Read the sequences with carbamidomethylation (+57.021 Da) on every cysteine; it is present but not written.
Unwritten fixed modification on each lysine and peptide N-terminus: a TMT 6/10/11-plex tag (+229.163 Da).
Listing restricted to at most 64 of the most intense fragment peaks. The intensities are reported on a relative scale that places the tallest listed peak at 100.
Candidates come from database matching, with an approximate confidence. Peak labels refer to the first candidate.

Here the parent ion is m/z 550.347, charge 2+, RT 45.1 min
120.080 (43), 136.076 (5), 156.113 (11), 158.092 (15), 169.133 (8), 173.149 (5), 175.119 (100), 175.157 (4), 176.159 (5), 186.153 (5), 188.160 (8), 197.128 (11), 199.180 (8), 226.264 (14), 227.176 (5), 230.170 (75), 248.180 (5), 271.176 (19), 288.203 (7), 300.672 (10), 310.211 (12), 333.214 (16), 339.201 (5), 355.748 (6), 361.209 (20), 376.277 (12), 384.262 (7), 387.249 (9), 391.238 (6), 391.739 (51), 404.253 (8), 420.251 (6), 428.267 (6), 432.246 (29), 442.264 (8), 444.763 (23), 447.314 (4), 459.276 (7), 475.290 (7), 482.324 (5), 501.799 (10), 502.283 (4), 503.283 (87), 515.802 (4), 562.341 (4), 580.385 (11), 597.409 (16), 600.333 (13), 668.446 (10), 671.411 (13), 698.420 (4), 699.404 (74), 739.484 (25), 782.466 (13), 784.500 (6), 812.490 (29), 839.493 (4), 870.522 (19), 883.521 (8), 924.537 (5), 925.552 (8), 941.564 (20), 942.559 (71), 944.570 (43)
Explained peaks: 175.119: y1 | 288.203: y2 | 597.409: y5 | 668.446: y6 | 739.484: y7 | 361.209: b1 | 432.246: b2 | 503.283: b3 | 600.333: b4 | 699.404: b5 | 812.490: b6 | 158.092: y1-NH3 | 271.176: y2-NH3 | 384.262: y3-NH3 | 580.385: y5-NH3 | 333.214: a1 | 404.253: a2 | 475.290: a3 | 671.411: a5 | 169.133: internal PV-CO | 197.128: internal PV | 199.180: internal LL-CO | 227.176: internal LL | 310.211: internal PVL | 339.201: internal AAPV | 230.170: intact tag
Peptide call: MAAPVLLR
Conf.: 99%
Mods: only the fixed ones
Molecular formula: C47[13C]4H91N12[15N]O11S
Calculated monoisotopic mass: 1098.6786 Da
Explained intensity: 57%
Bonds covered: 7 of 7
Protein: Vitamin K epoxide reductase complex subunit 1-like protein 1 (VKORC1L1, Q8N0U8)
Residues: 1-8
Species: Homo sapiens
Precursor neutral mass: 1098.679 Da

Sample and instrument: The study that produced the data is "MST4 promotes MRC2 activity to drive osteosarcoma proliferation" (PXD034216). The sample derives from Homo sapiens. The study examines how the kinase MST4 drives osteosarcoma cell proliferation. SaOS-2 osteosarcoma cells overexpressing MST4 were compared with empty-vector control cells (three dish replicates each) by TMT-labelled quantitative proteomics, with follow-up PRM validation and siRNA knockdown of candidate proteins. Recorded for this sample: strain: SaOS-2; material: osteosarcoma cells; tmt mix: MST4 overexpression and empty vector control, three replicates each. Enzymatic digestion was performed using trypsin. Fragmentation was carried out by HCD, with Orbitrap Fusion as the instrument.